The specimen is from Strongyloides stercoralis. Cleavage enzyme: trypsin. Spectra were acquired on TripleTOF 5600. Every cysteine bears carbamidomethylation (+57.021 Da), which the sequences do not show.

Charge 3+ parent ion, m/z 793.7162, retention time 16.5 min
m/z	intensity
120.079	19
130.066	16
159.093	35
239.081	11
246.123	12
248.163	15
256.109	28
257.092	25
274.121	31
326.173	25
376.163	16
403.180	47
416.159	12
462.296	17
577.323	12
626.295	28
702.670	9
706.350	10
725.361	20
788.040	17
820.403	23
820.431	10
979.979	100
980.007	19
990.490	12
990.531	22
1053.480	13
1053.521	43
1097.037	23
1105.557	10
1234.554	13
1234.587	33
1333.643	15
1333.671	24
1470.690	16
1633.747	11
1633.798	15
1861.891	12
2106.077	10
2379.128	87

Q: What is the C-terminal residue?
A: Lysine, i.e. K.

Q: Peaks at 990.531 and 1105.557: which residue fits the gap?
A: That is a gap of 115.026, so it matches aspartate (D) (residue mass 115.027).

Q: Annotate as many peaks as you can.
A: 979.979 is y17(2+); 2379.128 is parent; 403.180 is b3-H2O; 1053.521 is y18(2+); 159.093 is Imm-W; 1234.587 is y11; 274.121 is b2; 626.295 is int(PIDYH); 256.109 is b2-H2O; 326.173 is int(PID); 820.403 is y7; 1097.037 is y19(2+); 990.531 is y9; 725.361 is int(PIDYHV); 120.079 is Imm-F; 788.040 is parent-NH3(3+); 462.296 is y4; 1470.690 is y13; 248.163 is y2; 1333.643 is y12; 1861.891 is y16; 577.323 is y5; 246.123 is a2; 416.159 is int(DYH); 1633.747 is y14; 1105.557 is y10; 706.350 is y6

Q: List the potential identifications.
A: WSFPIDYHVEDGINEDTITK
P(correct): 0.99

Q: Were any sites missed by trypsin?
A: Zero.

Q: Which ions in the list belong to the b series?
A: b2.

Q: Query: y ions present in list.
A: y2, y4, y5, y6, y7, y9, y10, y11, y12, y13, y14, y16, y17, y18 and y19.

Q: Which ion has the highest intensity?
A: What appears at m/z 979.979 is y17(2+), namely the last 17 residues (PIDYHVEDGINEDTITK), charge 2+.